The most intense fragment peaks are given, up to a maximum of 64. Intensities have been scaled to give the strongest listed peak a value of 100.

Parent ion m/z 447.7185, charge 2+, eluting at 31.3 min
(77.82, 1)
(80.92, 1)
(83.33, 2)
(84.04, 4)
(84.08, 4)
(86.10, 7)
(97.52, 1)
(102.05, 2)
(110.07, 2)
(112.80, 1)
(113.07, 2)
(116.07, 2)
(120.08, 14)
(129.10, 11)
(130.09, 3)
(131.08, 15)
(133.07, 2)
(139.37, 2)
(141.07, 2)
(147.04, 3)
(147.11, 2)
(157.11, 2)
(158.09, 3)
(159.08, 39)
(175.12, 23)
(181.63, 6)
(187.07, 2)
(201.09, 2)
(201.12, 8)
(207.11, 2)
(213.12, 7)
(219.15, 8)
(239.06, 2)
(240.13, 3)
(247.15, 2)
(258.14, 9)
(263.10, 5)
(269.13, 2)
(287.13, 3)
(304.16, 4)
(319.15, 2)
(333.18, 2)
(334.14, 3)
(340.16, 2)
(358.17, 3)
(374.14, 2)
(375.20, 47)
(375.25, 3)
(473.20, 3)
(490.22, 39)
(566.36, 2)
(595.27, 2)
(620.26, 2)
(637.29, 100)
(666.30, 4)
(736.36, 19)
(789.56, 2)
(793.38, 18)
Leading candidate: TGVFDAER
Match probability: 0.99
Next best: n/a
Theoretical neutral mass: 893.4243 Da
Explained intensity: 78%
Measured neutral mass: 893.422 Da
Residues whose order the peaks leave open: none
Explained peaks:
ion	m/z
y1+	175.12
y2+	304.16
y3+	375.20
y4+	490.22
y5+	637.29
y5++	319.15
y6+	736.36
y7+	793.38
b2+	159.08
b3+	258.14
y1-H2O+	157.11
y1-NH3+	158.09
y2-NH3+	287.13
y3-NH3+	358.17
y4-NH3+	473.20
y5-NH3+	620.26
b2-H2O+	141.07
b3-H2O+	240.13
a2+	131.08
internal DA	187.07
internal AE	201.09
internal FD	263.10
internal FDA	334.14
E-H2O immonium	84.04
E immonium	102.05
F immonium	120.08

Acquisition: The sample was sourced from Arabidopsis thaliana. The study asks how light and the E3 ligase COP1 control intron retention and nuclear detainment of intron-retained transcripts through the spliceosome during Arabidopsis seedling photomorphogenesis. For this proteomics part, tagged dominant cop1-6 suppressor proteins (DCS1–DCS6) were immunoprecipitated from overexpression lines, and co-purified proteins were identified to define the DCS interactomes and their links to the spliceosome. Sample conditions: genotype: DCS3 overexpression (HA tag); treatment: immunoprecipitation bait DCS3 (HA tag). Digestion protease: trypsin. Mass spectrometer Orbitrap Fusion, fragmentation HCD.